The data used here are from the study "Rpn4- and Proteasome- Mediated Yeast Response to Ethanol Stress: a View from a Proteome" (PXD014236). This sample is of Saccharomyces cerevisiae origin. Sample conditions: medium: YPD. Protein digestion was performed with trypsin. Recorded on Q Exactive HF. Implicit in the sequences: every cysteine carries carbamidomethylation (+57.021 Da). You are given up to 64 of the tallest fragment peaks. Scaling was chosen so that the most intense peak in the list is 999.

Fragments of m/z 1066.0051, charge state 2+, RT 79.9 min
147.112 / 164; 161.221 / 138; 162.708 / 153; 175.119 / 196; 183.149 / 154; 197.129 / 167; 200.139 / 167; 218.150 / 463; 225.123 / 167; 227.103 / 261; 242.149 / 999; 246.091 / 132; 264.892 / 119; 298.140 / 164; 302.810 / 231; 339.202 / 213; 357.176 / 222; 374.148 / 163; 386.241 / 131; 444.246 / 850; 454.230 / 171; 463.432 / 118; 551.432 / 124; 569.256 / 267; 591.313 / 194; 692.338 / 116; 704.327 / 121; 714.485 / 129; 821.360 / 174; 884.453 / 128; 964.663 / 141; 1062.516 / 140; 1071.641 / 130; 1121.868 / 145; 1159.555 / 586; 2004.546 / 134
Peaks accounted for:
147.112	y1+
200.139	y2-H2O+
218.150	y2+
225.123	b2-NH3+
227.103	EP internal
242.149	b2+
246.091	MN internal
298.140	PEA internal
339.202	PLQ internal
357.176	NLE internal
374.148	QMN internal
444.246	y4+
454.230	NEPL internal
569.256	PLQDD internal
591.313	y5+
821.360	y7+
1062.516	y9+
1159.555	y10+
Interpretation: LQMNLENEPLQDDFPEAK (confidence 90%)
Mods: none; Elemental formula: C92H143N23O33S; Calculated mass: 2129.9939 Da; Precursor mass error: +0.8 ppm; Intensity explained: 68%; Bond coverage: 8 of 17; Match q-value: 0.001; Source protein: Paxillin-like protein 1 (PXL1, P36166); Position in protein: 263-280; Organism: Saccharomyces cerevisiae; Observed mass: 2129.996 Da; Order not shown by the fragments: L1-Q2, M3-E8, L10-Q11, P15-E16